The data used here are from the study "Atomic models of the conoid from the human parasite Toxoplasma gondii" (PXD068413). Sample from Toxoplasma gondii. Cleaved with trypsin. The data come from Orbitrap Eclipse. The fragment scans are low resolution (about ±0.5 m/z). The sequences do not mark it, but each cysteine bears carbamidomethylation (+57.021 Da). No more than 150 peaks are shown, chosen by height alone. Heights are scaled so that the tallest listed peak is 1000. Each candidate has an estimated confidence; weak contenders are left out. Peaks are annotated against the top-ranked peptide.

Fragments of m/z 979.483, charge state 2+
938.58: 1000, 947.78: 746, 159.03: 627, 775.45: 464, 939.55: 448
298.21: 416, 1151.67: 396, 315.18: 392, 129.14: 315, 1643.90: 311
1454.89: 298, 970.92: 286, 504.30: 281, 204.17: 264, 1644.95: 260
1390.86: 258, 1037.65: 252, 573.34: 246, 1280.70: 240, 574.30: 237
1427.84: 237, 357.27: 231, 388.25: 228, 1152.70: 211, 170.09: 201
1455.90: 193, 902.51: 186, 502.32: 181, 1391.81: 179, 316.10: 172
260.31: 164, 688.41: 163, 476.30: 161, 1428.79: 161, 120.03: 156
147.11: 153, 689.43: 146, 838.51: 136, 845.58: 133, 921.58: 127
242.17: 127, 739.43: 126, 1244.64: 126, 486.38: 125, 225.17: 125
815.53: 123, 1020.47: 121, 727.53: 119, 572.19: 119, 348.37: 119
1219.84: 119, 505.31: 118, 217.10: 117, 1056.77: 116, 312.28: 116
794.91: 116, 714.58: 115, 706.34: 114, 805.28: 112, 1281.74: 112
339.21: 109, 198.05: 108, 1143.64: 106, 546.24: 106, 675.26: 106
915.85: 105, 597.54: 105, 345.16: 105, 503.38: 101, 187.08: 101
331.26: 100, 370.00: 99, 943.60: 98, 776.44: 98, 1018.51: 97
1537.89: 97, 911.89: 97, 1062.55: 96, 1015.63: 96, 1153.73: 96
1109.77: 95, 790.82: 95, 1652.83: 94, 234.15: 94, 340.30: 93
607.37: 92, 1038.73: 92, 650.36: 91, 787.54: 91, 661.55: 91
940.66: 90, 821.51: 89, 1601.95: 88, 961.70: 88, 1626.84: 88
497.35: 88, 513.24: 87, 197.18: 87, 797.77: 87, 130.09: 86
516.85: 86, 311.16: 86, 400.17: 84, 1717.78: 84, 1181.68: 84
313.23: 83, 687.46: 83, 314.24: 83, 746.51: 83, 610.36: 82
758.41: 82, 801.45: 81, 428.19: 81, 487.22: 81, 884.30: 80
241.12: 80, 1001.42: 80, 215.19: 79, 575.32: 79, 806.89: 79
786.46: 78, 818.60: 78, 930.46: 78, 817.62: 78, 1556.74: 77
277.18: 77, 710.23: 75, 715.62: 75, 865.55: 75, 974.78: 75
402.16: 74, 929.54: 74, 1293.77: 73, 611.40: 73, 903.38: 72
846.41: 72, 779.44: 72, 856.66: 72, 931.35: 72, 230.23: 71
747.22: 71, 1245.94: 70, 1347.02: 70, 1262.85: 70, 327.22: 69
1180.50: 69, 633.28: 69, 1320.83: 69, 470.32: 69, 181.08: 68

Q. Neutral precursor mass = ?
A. 1956.951 Da, obtained as 2 × (m/z − 1.00728).

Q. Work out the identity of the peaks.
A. y1 +K (147.11); y2 +S (234.15); y3 +N (348.37); y5 +M(+15.99)D (610.36); y6 +E (739.43); y7 +Y (902.51); y8 +L (1015.63); y9 +Q (1143.64); y10 +T (1244.64); y12 +PL (1454.89); y13 +F (1601.95); y13 2+ (801.45); b2 +KL (242.17); b3 +D (357.27); b4 +F (504.30); b6 +PL (714.58); b7 +T (815.53); b8 +Q (943.60); b9 +L (1056.77); b10 +Y (1219.84); y1-H2O (129.14); b2-NH3 (225.17); b3-H2O (339.21); b4-H2O (486.38); a4 (476.30); a5 (573.34); a7 (787.54); a11 (1320.83); imm F (120.03); b4 13C (505.31); y7 13C (903.38); y12 13C (1455.90)

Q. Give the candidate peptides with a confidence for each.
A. KLDFPLTQLYEM(+15.99)DNSK (confidence 0.99)

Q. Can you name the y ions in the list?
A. y1, y2, y3, y5, y6, y7, y8, y9, y10, y12 and y13.

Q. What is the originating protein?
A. CAAX prenyl protease (TGME49_221170, A0A125YGE3), residues 235 to 250.

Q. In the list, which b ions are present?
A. b2, b3, b4, b6, b7, b8, b9 and b10.

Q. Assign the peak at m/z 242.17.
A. The ion b2 gives the peak at m/z 242.17; it corresponds to the first 2 residues (KL), charge 1+.